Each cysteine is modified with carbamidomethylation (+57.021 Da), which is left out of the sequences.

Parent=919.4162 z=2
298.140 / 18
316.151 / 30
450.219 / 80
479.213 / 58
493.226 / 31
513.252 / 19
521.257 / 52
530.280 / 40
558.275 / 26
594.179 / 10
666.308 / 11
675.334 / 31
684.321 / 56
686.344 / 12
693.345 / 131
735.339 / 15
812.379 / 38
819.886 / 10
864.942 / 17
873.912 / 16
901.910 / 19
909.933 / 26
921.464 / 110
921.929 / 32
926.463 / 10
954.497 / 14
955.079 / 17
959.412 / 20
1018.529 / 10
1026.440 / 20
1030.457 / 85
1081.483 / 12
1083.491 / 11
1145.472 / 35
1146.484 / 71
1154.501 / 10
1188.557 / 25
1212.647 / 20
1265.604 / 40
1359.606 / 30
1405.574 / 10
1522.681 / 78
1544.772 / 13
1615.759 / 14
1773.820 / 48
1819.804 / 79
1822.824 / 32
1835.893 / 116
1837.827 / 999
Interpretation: DSLYK[hydroxyisobutyryl]DAM[Oxidation]QYASESK
Certainty: 0.90
Modifications: hydroxyisobutyrylation on K5 and oxidation on M8 | Calculated mass: 1836.8088 Da | Matched intensity: 31% | Bonds covered: 9 of 14 | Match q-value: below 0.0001 | Measured neutral mass: 1836.818 Da | Order not shown by the fragments: D1-L3, S12-K15
Matched peaks: 450.219: y4, 521.257: y5, 684.321: y6, 812.379: y7, 959.412: y8, 1030.457: y9, 1145.472: y10, 1359.606: y11, 1522.681: y12, 316.151: b3, 479.213: b4, 693.345: b5, 1026.440: b8, 1154.501: b9, 666.308: y6-H2O, 1081.483: y10-CH4SO, 298.140: b3-H2O, 675.334: b5-H2O, 493.226: YK[hydroxyisobutyryl]D internal

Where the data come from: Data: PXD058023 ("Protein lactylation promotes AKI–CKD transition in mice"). The sample analysed here came from Mus musculus. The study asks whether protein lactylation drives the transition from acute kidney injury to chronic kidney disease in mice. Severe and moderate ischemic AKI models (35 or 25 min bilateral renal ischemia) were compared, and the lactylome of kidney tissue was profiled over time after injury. Digest: trypsin. Mass spectrometer used: timsTOF Pro. Multiply charged fragments may be listed at their singly charged m/z, since the data were charge-deconvoluted.